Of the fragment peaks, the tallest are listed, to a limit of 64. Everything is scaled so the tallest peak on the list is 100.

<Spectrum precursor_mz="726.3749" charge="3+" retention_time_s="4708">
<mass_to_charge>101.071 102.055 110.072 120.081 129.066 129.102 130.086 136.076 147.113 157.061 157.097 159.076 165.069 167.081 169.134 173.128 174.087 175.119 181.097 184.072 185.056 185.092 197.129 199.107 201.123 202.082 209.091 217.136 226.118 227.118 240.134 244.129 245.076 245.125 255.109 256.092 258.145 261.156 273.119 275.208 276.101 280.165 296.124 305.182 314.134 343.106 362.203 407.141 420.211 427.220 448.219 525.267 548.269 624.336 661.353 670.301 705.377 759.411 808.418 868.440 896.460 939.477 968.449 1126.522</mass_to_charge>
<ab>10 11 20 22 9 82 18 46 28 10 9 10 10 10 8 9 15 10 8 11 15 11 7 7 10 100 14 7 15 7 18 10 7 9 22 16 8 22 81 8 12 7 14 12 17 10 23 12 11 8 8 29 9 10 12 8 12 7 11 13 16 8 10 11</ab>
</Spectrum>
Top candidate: NSAIPSELNEKQELVYTNK, 90%
Modified residues: none; Bonds covered: 8 of 18; Taxon: Homo sapiens; Order not shown by the fragments: N1-S2, P5-L14
Peak assignments:
* 202.082 = b_2
* 129.102 = y_1-H2O
* 273.119 = b_3
* 136.076 = immonium Y
* 525.267 = y_4
* 147.113 = y_1
* 362.203 = y_3
* 261.156 = y_2
* 255.109 = b_3-H2O
* 130.086 = y_1-NH3
* 240.134 = int EK-H2O
* 314.134 = int PSE
* 256.092 = b_3-NH3
* 896.460 = y_15^2
* 174.087 = a_2
* 185.056 = b_2-NH3
* 296.124 = int PSE-H2O
* 102.055 = immonium E
* 185.092 = int PS
* 184.072 = b_2-H2O
* 101.071 = immonium Q
* 159.076 = int SA
* 244.129 = y_2-NH3
* 167.081 = int PS-H2O
* 624.336 = y_5
* 245.125 = a_3
* 157.097 = int PS-CO
* 427.220 = int IPSE
* 670.301 = int PSELNE
* 258.145 = int EK

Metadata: In terms of species, the sample is from Homo sapiens. Recorded for this sample: material: primary fibroblasts; treatment: untreated control; extract: cytoplasmic fraction; method: LC-MS/MS data-dependent, Q Exactive, label-free. Digestion enzyme: trypsin. Precursor fragmentation: HCD.